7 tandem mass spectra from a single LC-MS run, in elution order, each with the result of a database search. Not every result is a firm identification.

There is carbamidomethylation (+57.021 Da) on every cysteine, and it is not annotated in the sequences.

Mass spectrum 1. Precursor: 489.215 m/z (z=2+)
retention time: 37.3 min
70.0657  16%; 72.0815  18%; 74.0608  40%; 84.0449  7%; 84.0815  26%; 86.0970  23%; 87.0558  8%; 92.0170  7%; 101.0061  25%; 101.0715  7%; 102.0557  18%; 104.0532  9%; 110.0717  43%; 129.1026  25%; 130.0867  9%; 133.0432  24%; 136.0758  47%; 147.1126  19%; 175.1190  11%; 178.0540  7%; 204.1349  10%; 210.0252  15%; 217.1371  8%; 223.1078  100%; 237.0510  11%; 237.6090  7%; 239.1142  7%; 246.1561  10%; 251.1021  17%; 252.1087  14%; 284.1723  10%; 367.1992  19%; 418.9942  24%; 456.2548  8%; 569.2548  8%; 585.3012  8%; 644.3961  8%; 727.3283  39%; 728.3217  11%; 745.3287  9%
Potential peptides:
1. SYSASDYGK, 85%
Modified residues: none
Bonds covered: 5 of 8
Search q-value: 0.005
Order not fixed by the main ion series: S1-Y2, S3-A4, S5-D6
Identified fragments: 84.08 is imm. K-NH3, 129.10 is y1-H2O, 130.09 is y1-NH3, 136.08 is imm. Y, 147.11 is y1, 204.13 is y2, 223.11 is a2, 251.10 is b2, 367.20 is y3, 569.25 is y5, 727.33 is y7

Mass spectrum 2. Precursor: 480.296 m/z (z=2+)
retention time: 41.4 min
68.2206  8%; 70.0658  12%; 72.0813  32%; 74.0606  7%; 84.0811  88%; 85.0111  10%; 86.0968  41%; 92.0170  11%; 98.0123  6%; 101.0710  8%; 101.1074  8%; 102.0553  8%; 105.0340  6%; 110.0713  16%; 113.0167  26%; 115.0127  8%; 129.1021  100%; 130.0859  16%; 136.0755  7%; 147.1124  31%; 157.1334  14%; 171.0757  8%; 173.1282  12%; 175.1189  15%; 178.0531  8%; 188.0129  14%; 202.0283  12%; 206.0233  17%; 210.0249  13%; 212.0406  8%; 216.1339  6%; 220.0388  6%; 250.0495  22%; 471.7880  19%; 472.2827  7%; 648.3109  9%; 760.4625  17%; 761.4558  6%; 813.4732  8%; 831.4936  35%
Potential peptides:
1. KAGIDLSKK, 45%
Identified fragments: 84.08 is imm. K-NH3, 86.10 is imm. L/I, 101.11 is a1, 129.10 is y1-H2O, 130.09 is y1-NH3, 147.11 is y1, 471.79 is p-NH3++, 760.46 is y7, 813.47 is b8, 831.49 is y8

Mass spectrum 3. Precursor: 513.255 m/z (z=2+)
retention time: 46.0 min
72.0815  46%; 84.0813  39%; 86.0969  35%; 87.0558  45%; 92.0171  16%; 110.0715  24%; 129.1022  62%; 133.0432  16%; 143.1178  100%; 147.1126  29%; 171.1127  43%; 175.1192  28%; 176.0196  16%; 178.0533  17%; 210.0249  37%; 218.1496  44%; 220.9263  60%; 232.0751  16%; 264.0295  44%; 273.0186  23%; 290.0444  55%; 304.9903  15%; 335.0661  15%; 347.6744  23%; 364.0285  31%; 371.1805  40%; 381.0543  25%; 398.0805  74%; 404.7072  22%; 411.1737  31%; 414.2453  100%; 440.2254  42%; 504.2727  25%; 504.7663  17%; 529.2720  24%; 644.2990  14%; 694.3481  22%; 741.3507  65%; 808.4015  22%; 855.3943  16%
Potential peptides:
1. GINPDDPAAR, 95%
Modified residues: none
Bonds covered: 6 of 9
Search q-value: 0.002
Order not fixed by the main ion series: G1-I2, P7-A9
Identified fragments: 86.10 is imm. L/I, 87.06 is imm. N, 143.12 is a2, 171.11 is b2, 175.12 is y1, 371.18 is y7++, 414.25 is y4, 529.27 is y5, 644.30 is y6, 741.35 is y7, 855.39 is y8

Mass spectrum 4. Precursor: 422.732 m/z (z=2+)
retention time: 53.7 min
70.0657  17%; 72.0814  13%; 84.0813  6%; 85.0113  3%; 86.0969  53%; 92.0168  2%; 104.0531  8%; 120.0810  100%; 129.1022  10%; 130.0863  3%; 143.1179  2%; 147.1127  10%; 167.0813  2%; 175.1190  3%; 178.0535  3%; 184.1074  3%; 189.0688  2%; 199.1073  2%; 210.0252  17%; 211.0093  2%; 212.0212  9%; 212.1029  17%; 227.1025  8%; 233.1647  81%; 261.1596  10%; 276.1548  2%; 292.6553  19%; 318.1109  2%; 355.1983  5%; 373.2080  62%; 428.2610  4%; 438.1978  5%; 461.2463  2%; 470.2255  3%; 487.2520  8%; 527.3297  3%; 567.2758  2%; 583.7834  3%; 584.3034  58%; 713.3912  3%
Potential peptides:
1. FLPNPEK, 85%
Modified residues: none
Bonds covered: 5 of 6
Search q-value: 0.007
Order not fixed by the main ion series: F1-L2
Identified fragments: 70.07 is imm. P, 84.08 is imm. K-NH3, 86.10 is imm. L/I, 120.08 is imm. F, 129.10 is y1-H2O, 130.09 is y1-NH3, 147.11 is y1, 184.11 is int(PN-CO), 199.11 is int(PE-CO), 212.10 is int(PN), 227.10 is int(PE), 233.16 is a2, 261.16 is b2, 276.15 is y2, 292.66 is y5++, 355.20 is y3-H2O, 373.21 is y3, 438.20 is int(PNPE), 470.23 is y4-NH3, 487.25 is y4, 567.28 is y5-NH3, 584.30 is y5

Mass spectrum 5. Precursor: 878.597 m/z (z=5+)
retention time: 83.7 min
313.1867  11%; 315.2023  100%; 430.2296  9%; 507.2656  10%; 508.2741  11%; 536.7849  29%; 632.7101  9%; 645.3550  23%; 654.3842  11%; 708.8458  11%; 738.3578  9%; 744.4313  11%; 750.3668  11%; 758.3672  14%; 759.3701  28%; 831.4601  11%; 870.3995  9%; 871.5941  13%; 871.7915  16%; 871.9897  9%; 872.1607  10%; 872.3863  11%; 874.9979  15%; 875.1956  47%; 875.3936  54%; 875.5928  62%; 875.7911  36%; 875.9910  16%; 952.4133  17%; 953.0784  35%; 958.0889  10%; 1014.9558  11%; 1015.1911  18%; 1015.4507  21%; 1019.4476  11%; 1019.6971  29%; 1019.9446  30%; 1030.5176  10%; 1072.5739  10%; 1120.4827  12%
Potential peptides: unknown

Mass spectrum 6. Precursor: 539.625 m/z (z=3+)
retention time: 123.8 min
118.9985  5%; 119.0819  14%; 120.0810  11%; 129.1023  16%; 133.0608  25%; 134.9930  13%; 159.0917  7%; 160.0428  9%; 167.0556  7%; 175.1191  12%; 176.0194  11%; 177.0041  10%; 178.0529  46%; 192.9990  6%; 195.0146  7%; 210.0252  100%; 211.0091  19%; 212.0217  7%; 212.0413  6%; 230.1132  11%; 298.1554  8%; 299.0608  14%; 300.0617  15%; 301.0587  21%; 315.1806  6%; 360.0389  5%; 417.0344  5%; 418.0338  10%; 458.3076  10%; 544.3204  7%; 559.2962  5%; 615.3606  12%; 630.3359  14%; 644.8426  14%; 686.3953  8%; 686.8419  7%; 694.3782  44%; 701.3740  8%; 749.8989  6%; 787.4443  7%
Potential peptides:
1. TQVNNRDMSIAVLR, 60%
2. RGTPFAAQTAAANAIR via the M+1 peak, 15%
More than one peptide fits the precursor and some of the fragments.
Identified fragments, taking the likeliest candidate: 175.12 is y1, 230.11 is b2, 458.31 is y4, 644.84 is y11++, 694.38 is y12++, 749.90 is y13-NH3++

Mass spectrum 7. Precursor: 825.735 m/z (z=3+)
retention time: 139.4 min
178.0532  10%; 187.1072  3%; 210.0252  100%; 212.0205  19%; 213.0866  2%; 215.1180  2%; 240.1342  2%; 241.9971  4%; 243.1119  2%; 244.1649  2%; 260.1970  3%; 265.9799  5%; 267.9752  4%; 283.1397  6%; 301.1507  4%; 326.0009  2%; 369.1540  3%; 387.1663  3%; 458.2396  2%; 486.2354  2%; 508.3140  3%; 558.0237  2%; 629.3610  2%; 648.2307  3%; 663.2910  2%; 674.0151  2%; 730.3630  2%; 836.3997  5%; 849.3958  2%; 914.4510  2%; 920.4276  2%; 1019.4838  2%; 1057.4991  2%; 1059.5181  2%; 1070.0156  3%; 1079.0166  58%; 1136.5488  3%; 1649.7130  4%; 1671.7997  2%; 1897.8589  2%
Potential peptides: unknown

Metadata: Species of origin: Nicotiana benthamiana. The study examines protein partners of Arabidopsis nuclear RNase P and RNase Z, focusing on the tRNA methyltransferase TRM1A. Tagged Arabidopsis TRM1A (CFP-HA) was transiently expressed in Nicotiana benthamiana leaves, alone or together with FLAG-tagged nuclear RNase Z (TRZ3), and co-purifying proteins were identified by immunoprecipitation and mass spectrometry in triplicate. The peptides come from proteins digested with trypsin. The spectra were recorded on Q Exactive.